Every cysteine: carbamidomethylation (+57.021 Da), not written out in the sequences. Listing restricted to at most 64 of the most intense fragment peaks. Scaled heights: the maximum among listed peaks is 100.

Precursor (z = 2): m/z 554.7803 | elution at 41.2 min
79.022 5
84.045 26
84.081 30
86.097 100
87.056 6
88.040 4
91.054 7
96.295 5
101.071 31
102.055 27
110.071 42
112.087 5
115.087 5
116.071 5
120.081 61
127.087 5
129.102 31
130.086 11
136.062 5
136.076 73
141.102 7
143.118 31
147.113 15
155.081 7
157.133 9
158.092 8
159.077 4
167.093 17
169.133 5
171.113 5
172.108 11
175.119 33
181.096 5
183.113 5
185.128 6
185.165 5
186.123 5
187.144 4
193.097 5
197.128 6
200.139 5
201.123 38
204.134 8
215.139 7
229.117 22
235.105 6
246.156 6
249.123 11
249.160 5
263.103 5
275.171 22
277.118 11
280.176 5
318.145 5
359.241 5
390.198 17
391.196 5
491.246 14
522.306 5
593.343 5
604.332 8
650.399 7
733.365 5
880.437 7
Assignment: VEFEITN[+0.9840]GAK
Confidence in the match: high
Modifications: deamidation on N7
Error: +1.1 ppm
Matched intensity: 48%
Backbone bonds with an ion: 7 of 9
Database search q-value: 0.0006
Observed mass: 1107.546 Da
Ions assigned: 84.045 [immonium E-H2O], 84.081 [immonium K-NH3], 86.097 [immonium L/I], 102.055 [immonium E], 120.081 [immonium F], 129.102 [y1-H2O], 130.086 [y1-NH3], 147.113 [y1], 200.139 [y2-H2O], 201.123 [a2], 229.117 [b2], 275.171 [y3], 390.198 [y4], 491.246 [y5], 604.332 [y6], 733.365 [y7], 880.437 [y8]

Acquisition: The sample analysed here came from Escherichia coli. The digestion used trypsin. The mass spectrometer used was Q Exactive, with HCD as the fragmentation method.